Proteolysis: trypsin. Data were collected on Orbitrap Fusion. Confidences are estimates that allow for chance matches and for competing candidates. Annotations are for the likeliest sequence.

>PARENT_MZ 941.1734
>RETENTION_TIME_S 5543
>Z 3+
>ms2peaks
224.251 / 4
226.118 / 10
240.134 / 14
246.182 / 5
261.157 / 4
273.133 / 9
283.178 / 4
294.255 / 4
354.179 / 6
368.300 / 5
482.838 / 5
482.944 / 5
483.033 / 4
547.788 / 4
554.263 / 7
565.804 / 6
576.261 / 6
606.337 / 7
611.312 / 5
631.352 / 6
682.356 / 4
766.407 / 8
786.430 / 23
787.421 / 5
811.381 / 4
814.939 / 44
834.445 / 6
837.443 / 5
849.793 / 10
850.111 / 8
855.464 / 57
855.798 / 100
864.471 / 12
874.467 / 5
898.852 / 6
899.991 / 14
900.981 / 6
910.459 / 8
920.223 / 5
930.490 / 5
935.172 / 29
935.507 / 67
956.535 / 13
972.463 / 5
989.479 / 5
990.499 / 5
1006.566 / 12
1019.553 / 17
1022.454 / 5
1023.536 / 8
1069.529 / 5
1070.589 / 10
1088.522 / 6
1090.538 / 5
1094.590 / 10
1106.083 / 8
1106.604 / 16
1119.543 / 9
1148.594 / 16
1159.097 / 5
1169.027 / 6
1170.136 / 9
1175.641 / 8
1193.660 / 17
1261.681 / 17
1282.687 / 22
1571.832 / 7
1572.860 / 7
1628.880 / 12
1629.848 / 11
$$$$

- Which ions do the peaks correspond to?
  246.182 y2 +VK
606.337 y5 +TMQ
834.445 y7 +EV
1019.553 y9 +GK
1148.594 y10 +E
1261.681 y11 +I
631.352 y11 2+
1571.832 y15
786.430 y15 2+
1628.880 y16 +G
814.939 y16 2+
864.471 y17 2+ +V
899.991 y18 2+ +A
956.535 y19 2+ +I
1070.589 y21 2+ +EV
1170.136 y23 2+ +QA
1282.687 y25 2+ +PQ
611.312 b5
682.356 b6 +A
811.381 b7 +E
910.459 b8 +V
1023.536 b9 +I
1094.590 b10 +A
547.788 b10 2+
1193.660 b11 +V
930.490 b19 2+
565.804 y10-H2O 2+
855.464 y17-H2O 2+
240.134 b2-H2O
1175.641 b11-H2O
935.172 precursor-H2O 3+
935.507 precursor-NH3 3+
226.118 int PQ
354.179 int PQQ

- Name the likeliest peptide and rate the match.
  EKPQQAEVIAVGPGGVIEGKEVTMQVK (99%)

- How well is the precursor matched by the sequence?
  The calculated value is m/z 941.1758, and the resulting error is -2.5 ppm.

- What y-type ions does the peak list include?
  y2, y5, y7, y9, y10, y11, y15, y16, y17, y18, y19, y21, y23 and y25.